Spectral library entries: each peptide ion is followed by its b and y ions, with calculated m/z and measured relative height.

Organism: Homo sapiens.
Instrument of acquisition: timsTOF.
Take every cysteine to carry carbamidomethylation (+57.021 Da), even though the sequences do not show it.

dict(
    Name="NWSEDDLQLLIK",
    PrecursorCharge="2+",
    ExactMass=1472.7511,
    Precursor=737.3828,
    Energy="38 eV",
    ions={
    747.258: (9999, "b6"),
    301.130: (9882, "b2"),
    373.281: (8622, "y3"),
    486.365: (8505, "y4"),
    388.162: (8158, "b3"),
    614.424: (7817, "y5"),
    727.508: (6782, "y6"),
    260.197: (6552, "y2"),
    1173.636: (6435, "y10"),
    842.535: (5864, "y7"),
    988.401: (3447, "b8"),
    517.204: (2988, "b4"),
    1086.604: (2988, "y9"),
    957.562: (2529, "y8")
}
)

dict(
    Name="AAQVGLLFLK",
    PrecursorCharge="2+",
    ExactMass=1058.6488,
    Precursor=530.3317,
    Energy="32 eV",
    ions={
    690.455: (9999, "y6"),
    407.265: (7797, "y3"),
    789.523: (7118, "y7"),
    917.582: (6103, "y8"),
    540.314: (6015, "b6"),
    260.197: (5424, "y2"),
    427.230: (5082, "b5"),
    520.349: (3728, "y4"),
    271.140: (2203, "b3")
}
)

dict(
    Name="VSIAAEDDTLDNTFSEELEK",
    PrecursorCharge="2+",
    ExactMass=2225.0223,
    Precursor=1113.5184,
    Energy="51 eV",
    ions={
    801.362: (9999, "b8"),
    442.266: (6430, "b5"),
    1211.543: (6069, "y10"),
    881.425: (5239, "y7"),
    734.357: (4760, "y6"),
    1345.612: (2500, "b13")
}
)

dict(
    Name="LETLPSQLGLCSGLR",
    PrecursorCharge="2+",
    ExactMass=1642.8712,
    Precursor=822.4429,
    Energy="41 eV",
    ions={
    705.371: (9999, "y6"),
    882.493: (5185, "b8"),
    344.182: (4599, "b3"),
    875.477: (4118, "y8"),
    769.409: (2888, "b7"),
    554.318: (2566, "b5"),
    762.393: (2566, "y7"),
    1090.567: (2459, "y10"),
    1187.620: (1765, "y11"),
    1300.704: (1337, "y12"),
    592.287: (481, "y5")
}
)

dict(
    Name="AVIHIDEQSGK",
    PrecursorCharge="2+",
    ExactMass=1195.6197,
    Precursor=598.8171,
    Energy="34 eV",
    ions={
    913.437: (9999, "y8"),
    776.378: (5815, "y7"),
    663.294: (5107, "y6"),
    534.340: (5034, "b5"),
    548.267: (4963, "y5"),
    421.256: (4892, "b4"),
    649.367: (4326, "b6"),
    1026.521: (3830, "y9"),
    906.468: (3403, "b8")
}
)